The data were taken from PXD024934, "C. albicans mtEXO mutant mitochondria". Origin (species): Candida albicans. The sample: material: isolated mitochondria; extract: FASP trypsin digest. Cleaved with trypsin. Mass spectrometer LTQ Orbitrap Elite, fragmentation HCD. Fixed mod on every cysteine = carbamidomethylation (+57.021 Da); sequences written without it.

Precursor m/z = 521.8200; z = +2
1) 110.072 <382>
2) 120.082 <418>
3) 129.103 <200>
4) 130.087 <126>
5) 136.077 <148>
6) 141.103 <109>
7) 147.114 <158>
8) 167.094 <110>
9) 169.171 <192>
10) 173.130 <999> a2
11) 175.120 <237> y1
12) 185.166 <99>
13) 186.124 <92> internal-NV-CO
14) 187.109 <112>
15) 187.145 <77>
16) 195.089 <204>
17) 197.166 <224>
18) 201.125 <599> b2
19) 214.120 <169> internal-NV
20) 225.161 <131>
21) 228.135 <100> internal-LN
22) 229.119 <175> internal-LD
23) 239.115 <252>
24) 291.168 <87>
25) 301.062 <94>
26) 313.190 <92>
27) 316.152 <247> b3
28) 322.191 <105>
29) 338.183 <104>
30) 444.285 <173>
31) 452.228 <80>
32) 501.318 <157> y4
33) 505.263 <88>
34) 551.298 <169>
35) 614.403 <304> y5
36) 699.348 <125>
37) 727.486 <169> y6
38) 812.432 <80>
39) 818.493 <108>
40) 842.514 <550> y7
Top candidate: SLDILNVLR
ID confidence: high
Elemental formula: C46H83N13O14; Calculated mass: 1041.6182 Da; Share of listed intensity explained: 47%; Cleavages seen: 5 of 8; Source protein: Arf family guanine nucleotide exchange factor (GEA2, A0A1D8PJ74); Position in protein: 1109-1117; Protein's organism: Candida albicans
Looks chimeric with: THVNVVVIGHVDSGK/3 at m/z 520.96, with 147.114 y1; 239.115 b2; 291.168 y3; 338.183 b3; 452.228 b4; 505.263 y5; 551.298 b5; 699.348 y7; 812.432 y8